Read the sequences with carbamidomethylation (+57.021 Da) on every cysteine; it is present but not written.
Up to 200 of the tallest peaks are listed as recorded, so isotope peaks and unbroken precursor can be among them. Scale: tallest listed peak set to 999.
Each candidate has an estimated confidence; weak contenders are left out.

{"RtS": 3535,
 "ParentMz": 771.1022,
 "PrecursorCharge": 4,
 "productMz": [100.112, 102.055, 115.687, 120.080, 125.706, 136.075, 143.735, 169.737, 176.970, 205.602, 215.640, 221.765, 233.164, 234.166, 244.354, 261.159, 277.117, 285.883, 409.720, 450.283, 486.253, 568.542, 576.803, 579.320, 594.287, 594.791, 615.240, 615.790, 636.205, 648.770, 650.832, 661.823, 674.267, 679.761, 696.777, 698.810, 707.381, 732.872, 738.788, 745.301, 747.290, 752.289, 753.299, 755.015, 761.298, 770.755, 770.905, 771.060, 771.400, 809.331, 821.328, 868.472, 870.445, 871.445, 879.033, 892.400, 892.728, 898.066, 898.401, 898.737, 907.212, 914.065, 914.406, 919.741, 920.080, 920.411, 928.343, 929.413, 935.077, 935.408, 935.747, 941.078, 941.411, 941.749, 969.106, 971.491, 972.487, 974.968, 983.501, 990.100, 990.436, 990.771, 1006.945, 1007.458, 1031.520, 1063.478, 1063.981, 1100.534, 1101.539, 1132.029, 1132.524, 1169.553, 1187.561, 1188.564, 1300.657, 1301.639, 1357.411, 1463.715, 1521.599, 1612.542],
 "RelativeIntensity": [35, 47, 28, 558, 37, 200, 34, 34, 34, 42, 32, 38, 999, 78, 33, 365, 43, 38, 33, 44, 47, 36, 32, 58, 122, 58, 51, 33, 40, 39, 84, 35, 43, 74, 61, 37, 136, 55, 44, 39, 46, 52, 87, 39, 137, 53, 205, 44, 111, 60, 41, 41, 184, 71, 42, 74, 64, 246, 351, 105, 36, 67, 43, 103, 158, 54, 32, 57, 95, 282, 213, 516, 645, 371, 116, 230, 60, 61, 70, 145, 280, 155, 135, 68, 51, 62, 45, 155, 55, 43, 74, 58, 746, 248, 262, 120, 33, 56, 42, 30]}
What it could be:
* LFEGENEHLSSM[Oxidation]NNYLSETYQEFRK - 99%
Modifications: oxidation on M12; Molecular formula: C134H197N35O47S; Calculated monoisotopic mass: 3080.3822 Da; Share of listed intensity explained: 68%; Cleavages seen: 15 of 24; From protein: Ras GTPase-activating-like protein IQGAP2 (IQGAP2, Q13576); Protein positions: 1153-1177; Protein's organism: Homo sapiens; Measured neutral mass: 3080.380 Da
Annotated peaks: 102.06 = E immonium, 120.08 = F immonium, 136.08 = Y immonium, 233.16 = a2, 234.17 = a2 isotope, 261.16 = b2, 277.12 = int FE, 450.28 = y3, 486.25 = y7++, 579.32 = y4, 594.29 = y9++, 594.79 = y9++ isotope, 650.83 = y10++, 707.38 = y5, 755.02 = y18+++, 870.45 = y6, 871.45 = y6 isotope, 898.07 = y22+++, 898.40 = y22+++ isotope, 898.74 = y22+++ 2nd isotope, 941.08 = y23+++, 941.41 = y23+++ isotope, 941.75 = y23+++ 2nd isotope, 971.49 = y7, 972.49 = y7 isotope, 990.10 = y24+++, 990.44 = y24+++ isotope, 990.77 = y24+++ 2nd isotope, 1006.95 = y16++, 1063.48 = y17++, 1063.98 = y17++ isotope, 1100.53 = y8, 1101.54 = y8 isotope, 1132.03 = y18++, 1132.52 = y18++ isotope, 1169.55 = y9-H2O, 1187.56 = y9, 1188.56 = y9 isotope, 1300.66 = y10, 1463.72 = y11

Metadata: Taxonomy: Homo sapiens. Peptides were generated by digestion with trypsin. Peptide fragmentation: HCD.